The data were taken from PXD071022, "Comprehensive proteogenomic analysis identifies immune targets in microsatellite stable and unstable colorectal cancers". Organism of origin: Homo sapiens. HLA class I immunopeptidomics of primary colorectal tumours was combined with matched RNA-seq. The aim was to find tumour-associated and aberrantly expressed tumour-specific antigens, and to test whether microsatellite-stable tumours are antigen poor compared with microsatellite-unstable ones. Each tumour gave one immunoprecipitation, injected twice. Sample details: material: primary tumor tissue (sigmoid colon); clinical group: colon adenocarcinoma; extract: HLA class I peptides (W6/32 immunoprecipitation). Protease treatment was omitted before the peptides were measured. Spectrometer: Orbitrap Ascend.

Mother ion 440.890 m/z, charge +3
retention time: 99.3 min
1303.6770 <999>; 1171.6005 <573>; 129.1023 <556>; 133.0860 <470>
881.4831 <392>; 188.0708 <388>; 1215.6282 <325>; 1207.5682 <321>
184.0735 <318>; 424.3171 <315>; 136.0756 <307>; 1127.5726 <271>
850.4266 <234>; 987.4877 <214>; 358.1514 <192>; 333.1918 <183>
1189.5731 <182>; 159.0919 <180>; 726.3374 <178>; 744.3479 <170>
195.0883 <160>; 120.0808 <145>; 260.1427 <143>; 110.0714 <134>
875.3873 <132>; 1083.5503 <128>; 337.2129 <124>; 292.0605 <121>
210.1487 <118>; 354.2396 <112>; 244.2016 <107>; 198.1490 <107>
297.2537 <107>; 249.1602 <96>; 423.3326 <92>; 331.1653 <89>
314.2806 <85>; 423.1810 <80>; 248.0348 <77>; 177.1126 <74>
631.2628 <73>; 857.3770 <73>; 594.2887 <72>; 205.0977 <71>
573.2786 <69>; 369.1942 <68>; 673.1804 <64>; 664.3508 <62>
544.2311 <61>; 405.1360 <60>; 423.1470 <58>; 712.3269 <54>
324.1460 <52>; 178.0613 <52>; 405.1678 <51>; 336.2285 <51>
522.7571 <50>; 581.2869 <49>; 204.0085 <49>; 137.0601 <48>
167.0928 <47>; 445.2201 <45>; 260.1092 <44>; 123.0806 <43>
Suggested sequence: IYGHWSIMKW
Conf.: confident, 99%
Modifications: none; Elemental formula: C65H89N15O13S; Matched intensity: 25%; Cleavages seen: 8 of 9; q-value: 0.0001; Source protein: NADH dehydrogenase [ubiquinone] 1 alpha subcomplex subunit 13 (NDUFA13, Q9P0J0); Position in protein: 44-53; Order not shown by the fragments: I7-M8
Fragment ions:
1303.6770 <999> ?; 1171.6005 <573> ?; 129.1023 <556> ?; 133.0860 <470> ?
881.4831 <392> ?; 188.0708 <388> ?; 1215.6282 <325> ?; 1207.5682 <321> y9
184.0735 <318> ?; 424.3171 <315> ?; 136.0756 <307> imm(Y); 1127.5726 <271> ?
850.4266 <234> y6; 987.4877 <214> y7; 358.1514 <192> int(YGH); 333.1918 <183> y2
1189.5731 <182> y9-H2O; 159.0919 <180> imm(W); 726.3374 <178> b6-H2O; 744.3479 <170> b6
195.0883 <160> ?; 120.0808 <145> ?; 260.1427 <143> ?; 110.0714 <134> imm(H)
875.3873 <132> ?; 1083.5503 <128> ?; 337.2129 <124> ?; 292.0605 <121> ?
210.1487 <118> ?; 354.2396 <112> ?; 244.2016 <107> ?; 198.1490 <107> ?
297.2537 <107> ?; 249.1602 <96> a2; 423.3326 <92> ?; 331.1653 <89> ?
314.2806 <85> ?; 423.1810 <80> ?; 248.0348 <77> ?; 177.1126 <74> ?
631.2628 <73> ?; 857.3770 <73> ?; 594.2887 <72> ?; 205.0977 <71> y1
573.2786 <69> ?; 369.1942 <68> ?; 673.1804 <64> ?; 664.3508 <62> y5
544.2311 <61> int(YGHW); 405.1360 <60> ?; 423.1470 <58> ?; 712.3269 <54> ?
324.1460 <52> ?; 178.0613 <52> ?; 405.1678 <51> ?; 336.2285 <51> ?
522.7571 <50> y8^2+; 581.2869 <49> ?; 204.0085 <49> ?; 137.0601 <48> ?
167.0928 <47> ?; 445.2201 <45> ?; 260.1092 <44> ?; 123.0806 <43> ?